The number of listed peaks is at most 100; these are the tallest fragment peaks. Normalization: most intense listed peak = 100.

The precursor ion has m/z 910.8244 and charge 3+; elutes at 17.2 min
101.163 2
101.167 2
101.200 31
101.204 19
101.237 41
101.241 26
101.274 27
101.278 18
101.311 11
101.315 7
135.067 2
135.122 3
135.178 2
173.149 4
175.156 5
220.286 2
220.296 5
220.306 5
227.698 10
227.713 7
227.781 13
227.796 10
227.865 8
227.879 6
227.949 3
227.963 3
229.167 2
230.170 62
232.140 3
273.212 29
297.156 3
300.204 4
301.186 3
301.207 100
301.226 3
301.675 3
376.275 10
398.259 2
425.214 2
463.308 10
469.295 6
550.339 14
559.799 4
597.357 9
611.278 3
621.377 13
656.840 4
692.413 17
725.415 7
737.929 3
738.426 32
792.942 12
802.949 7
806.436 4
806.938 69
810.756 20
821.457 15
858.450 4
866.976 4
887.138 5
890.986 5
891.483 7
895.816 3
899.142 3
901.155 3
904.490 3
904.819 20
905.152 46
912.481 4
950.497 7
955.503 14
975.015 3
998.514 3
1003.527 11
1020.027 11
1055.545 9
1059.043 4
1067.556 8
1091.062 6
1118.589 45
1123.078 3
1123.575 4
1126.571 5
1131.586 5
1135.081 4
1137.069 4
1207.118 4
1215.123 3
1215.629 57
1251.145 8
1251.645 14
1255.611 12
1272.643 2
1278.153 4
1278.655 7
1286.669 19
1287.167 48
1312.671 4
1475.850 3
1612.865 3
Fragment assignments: 376.275 is y1+ +K[TMT6plex]; 463.308 is y2+ +S; 550.339 is y3+ +S; 621.377 is y4+ +A; 692.413 is y5+ +A; 821.457 is y6+ +E; 950.497 is y7+ +E; 1118.589 is y9+ +PA; 559.799 is y9++; 1475.850 is y10+ +K[TMT6plex]; 738.426 is y10++; 802.949 is y11++ +E; 866.976 is y12++ +Q; 975.015 is y14++ +ES; 1003.527 is y15++ +G; 1067.556 is y16++ +Q; 1131.586 is y17++ +Q; 1215.629 is y19++ +PA; 810.756 is y19+++; 301.207 is b1+ +[TMT6plex]-A; 398.259 is b2+ +P; 469.295 is b3+ +A; 597.357 is b4+ +Q; 725.415 is b5+ +Q; 998.514 is b8+ +GES; 1126.571 is b9+ +Q; 1255.611 is b10+ +E; 1612.865 is b11+ +K[TMT6plex]; 806.938 is b11++; 890.986 is b13++ +PA; 955.503 is b14++ +E; 1020.027 is b15++ +E; 1055.545 is b16++ +A; 1091.062 is b17++ +A; 1059.043 is y16-NH3++; 1123.078 is y17-NH3++; 1207.118 is y19-NH3++; 273.212 is a1+; 904.819 is precursor-H2O+++; 905.152 is precursor-NH3+++; 297.156 is internal-PAQ; 425.214 is internal-PAQQ; 611.278 is internal-PAQQGE; 230.170 is tag ion; 891.483 is b13++ 13C; 1123.575 is y17-NH3++ 13C
Suggested sequence: [TMT6plex]-APAQQGESQEK[TMT6plex]PAEEAASSK[TMT6plex] (firm)
PTMs: a TMT 6/10/11-plex tag on the N-terminus, a TMT 6/10/11-plex tag on K11 and a TMT 6/10/11-plex tag on K20; Chemical formula: C107[13C]12H195N28[15N]3O41; Calculated mass: 2729.4440 Da; Cleavages seen: 17 of 19; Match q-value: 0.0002; Measured neutral mass: 2729.451 Da; Order not fixed by the main ion series: E7-S8, P12-A13

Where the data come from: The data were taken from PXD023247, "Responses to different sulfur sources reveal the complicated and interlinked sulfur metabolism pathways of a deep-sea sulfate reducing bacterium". In terms of species, the sample is from Oceanidesulfovibrio marinus. Sample conditions: run type: fraction series; strain: CS1; material: cells. Protein cleavage by trypsin. Spectra from Q Exactive Plus, fragmentation method HCD.